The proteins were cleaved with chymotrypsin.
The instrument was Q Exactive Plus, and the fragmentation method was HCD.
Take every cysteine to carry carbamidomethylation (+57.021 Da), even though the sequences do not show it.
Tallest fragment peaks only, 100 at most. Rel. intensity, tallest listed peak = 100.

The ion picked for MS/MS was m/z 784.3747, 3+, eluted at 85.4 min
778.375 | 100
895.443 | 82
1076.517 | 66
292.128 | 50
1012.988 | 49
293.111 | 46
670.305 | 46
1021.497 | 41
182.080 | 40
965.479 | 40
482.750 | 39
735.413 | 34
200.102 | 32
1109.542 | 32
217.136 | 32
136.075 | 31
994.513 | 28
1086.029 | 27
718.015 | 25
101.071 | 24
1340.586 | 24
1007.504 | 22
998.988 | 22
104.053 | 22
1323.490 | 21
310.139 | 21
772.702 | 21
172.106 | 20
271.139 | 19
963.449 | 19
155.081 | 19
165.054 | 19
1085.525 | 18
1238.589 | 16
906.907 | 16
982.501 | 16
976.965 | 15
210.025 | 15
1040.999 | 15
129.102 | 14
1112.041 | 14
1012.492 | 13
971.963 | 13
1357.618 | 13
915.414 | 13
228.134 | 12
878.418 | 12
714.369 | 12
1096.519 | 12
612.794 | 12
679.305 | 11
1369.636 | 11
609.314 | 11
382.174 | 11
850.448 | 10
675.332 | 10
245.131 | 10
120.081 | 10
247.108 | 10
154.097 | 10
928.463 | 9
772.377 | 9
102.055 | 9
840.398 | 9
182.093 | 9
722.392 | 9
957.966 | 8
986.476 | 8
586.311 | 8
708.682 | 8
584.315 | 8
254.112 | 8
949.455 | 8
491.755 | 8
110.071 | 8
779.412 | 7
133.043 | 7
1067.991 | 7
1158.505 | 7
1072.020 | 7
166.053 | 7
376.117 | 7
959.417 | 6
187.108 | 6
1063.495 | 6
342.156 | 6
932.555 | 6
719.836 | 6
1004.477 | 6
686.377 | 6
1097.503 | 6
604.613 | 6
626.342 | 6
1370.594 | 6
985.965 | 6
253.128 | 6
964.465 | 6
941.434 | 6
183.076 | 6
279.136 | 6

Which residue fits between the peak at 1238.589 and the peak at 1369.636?
gap=131.047; residue=methionine (M); residue mass=131.040

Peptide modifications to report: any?
No modification to report.

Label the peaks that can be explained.
101.07 a(1)+; 102.06 imm E; 104.05 imm M; 133.04 imm C(cam); 136.08 imm Y; 172.11 a(2)+; 182.08 y(1)+; 182.09 b(2)-H2O+; 183.08 b(2)-NH3+; 200.10 b(2)+; 228.13 VQ internal; 253.13 b(3)-H2O+; 254.11 b(3)-NH3+; 271.14 b(3)+; 292.13 y(2)-H2O+; 293.11 y(2)-NH3+; 310.14 y(2)+; 376.12 DME internal; 382.17 b(4)-NH3+; 482.75 b(10)-H2O++; 491.76 b(10)++; 609.31 b(6)-NH3+; 612.79 b(12)-H2O++; 626.34 b(6)+; 670.31 b(13)-H2O++; 679.31 b(13)++; 718.02 y(19)+++; 719.84 b(14)-H2O++; 722.39 b(7)-NH3+; 735.41 y(6)+; 778.38 precursor-H2O+++; 779.41 b(8)-NH3+; 850.45 b(9)-NH3+; 878.42 y(7)-NH3+; 895.44 y(7)+; 906.91 b(17)-NH3++; 915.41 b(17)++; 941.43 y(16)++; 963.45 b(18)-NH3++; 965.48 b(10)-NH3+; 971.96 b(18)++; 976.97 y(17)++; 982.50 b(10)+; 994.51 y(8)+; 1012.49 b(19)-H2O++; 1012.99 b(19)-NH3++; 1021.50 b(19)++; 1041.00 y(18)++; 1067.99 y(19)-NH3++; 1076.52 y(19)++; 1085.53 b(20)++; 1086.03 b(20)++ isotope; 1096.52 b(11)-NH3+; 1109.54 y(9)+; 1112.04 y(20)++; 1238.59 y(10)+; 1340.59 b(13)-NH3+; 1357.62 b(13)+; 1369.64 y(11)+

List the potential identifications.
QAAQARLGADMEDVCGRLVQY (99%)